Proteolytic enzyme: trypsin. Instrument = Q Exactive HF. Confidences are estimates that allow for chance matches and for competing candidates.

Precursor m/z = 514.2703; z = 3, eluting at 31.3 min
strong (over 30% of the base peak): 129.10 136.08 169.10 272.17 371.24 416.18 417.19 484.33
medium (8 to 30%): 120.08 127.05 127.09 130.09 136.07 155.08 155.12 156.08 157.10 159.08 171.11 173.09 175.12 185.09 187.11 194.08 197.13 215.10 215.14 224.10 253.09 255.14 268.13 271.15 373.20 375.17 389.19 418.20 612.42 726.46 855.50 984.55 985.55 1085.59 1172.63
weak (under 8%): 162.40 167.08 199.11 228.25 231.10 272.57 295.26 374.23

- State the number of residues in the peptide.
  Peptide length = 14 residues.

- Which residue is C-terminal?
  That is arginine (R).

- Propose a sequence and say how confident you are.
  * VDGPSTEENKIVPR (confidence 99%)

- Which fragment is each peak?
  175.12 y1 | 272.17 y2 | 371.24 y3 | 484.33 y4 | 612.42 y5 | 726.46 y6 | 855.50 y7 | 984.55 y8 | 1085.59 y9 | 1172.63 y10 | 215.10 b2 | 255.14 y2-17 | 187.11 a2 | 985.55 y8+i

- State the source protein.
  60S ribosomal protein L14-A (Aud_005022, A0A8H3RW20, Aspergillus udagawae), residues 45 to 58 (other genes whose proteins hold it: 3).